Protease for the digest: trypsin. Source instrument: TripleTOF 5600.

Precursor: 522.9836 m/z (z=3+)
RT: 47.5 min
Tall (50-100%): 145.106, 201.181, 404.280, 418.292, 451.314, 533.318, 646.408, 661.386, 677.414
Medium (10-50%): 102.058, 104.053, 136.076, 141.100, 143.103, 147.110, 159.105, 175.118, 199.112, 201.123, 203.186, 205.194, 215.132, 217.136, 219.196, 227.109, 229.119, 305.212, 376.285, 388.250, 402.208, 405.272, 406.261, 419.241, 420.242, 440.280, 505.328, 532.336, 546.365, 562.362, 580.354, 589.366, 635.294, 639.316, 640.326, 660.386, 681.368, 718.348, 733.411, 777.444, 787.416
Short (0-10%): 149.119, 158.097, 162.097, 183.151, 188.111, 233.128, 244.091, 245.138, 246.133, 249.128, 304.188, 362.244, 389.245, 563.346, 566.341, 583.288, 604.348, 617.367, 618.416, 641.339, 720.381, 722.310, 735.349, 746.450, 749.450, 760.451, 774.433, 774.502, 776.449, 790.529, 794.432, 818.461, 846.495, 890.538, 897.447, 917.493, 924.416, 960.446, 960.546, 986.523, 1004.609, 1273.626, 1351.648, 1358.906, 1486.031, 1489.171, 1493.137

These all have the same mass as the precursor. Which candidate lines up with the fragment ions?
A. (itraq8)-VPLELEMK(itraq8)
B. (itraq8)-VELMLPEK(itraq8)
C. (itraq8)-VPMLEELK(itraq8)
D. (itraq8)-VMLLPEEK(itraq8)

Which one? B, (itraq8)-VELMLPEK(itraq8). Count of matched b and y ions: 2 for A, 8 for B, 2 for C and 3 for D.

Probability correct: 0.99
Explained peaks:
y1 +K(itraq8)	451.314
y2 +E	580.354
y3 +P	677.414
b1 +(itraq8)-V	404.280
b2 +E	533.318
b3 +L	646.408
b4 +M	777.444
b5 +L	890.538
y3-NH3	660.386
a1	376.285
a2	505.328
a3	618.416
a4	749.450
imm(M)	104.053
tag ion	305.212